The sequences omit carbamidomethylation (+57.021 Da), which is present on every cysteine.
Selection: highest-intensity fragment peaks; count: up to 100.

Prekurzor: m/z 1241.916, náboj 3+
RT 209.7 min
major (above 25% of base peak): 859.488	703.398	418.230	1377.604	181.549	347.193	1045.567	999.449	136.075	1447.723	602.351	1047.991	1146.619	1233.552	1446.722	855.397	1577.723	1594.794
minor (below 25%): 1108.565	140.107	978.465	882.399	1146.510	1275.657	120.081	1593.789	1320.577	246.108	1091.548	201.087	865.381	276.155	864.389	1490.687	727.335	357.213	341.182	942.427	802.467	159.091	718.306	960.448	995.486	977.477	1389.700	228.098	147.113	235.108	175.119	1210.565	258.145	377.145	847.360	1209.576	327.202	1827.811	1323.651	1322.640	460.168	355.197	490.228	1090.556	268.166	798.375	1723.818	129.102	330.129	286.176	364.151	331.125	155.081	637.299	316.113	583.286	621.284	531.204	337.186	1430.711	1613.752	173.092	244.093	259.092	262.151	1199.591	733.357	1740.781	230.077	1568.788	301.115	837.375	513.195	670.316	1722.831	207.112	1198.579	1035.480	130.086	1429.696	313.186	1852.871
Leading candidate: SGTIFDNFLITNDEAYAEEFGNETWGVTK[+56.0262]AAEK
Match confidence: 90%
Theoretical neutral mass: 3722.7264 Da
Share of listed intensity explained: 63%
Protein: Calreticulin (CALR, P27797)
Location: 323-355
Order not shown by the fragments: S1-T3, I4-D6, N7-F8, T11-N12, D13-E18
Explained peaks: 120.081 -> Imm-F, 129.102 -> y1-H2O, 130.086 -> y1-NH3, 136.075 -> Imm-Y, 147.113 -> y1, 159.091 -> Imm-W, 173.092 -> internal-EA-CO, 201.087 -> internal-EA, 207.112 -> internal-AY-CO, 228.098 -> b3-H2O, 230.077 -> internal-DN, 235.108 -> internal-AY, 244.093 -> internal-NE, 246.108 -> b3, 258.145 -> y2-H2O, 259.092 -> internal-EE, 268.166 -> internal-TK[+56.0262]-H2O, 276.155 -> y2, 286.176 -> internal-TK[+56.0262], 301.115 -> internal-GNE, 316.113 -> internal-DEA, 327.202 -> internal-K[+56.0262]AA, 330.129 -> internal-AEE, 331.125 -> internal-TND, 341.182 -> b4-H2O, 347.193 -> y3, 357.213 -> internal-TK[+56.0262]A, 364.151 -> internal-EAY, 377.145 -> internal-FDN, 418.230 -> y4, 460.168 -> internal-TNDE, 490.228 -> internal-IFDN, 602.351 -> y5, 621.284 -> b6, 703.398 -> y6, 718.306 -> b7-NH3, 802.467 -> y7, 859.488 -> y8, 864.389 -> b8-H2O, 882.399 -> b8, 977.477 -> b9-H2O, 978.465 -> b9-NH3, 995.486 -> b9, 1045.567 -> y9, 1090.556 -> b10-H2O, 1091.548 -> b10-NH3, 1108.565 -> b10, 1146.619 -> y10, 1275.657 -> y11, 1323.651 -> b12, 1389.700 -> y12, 1429.696 -> y13-NH3, 1430.711 -> y13-NH3 isotope, 1446.722 -> y13, 1447.723 -> y13 isotope, 1593.789 -> y14, 1594.794 -> y14 isotope, 1722.831 -> y15

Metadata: Species listed for the study: Escherichia coli and Homo sapiens. Recorded for this sample: strain: A549; material: cells; treatment: no fixation; dose: 1 mM labeling reagent; time: 30 min labeling; medium: Ham's F-12K with 10% FBS. The proteins underwent trypsin digestion. MS instrument: Orbitrap Eclipse | fragmentation: HCD.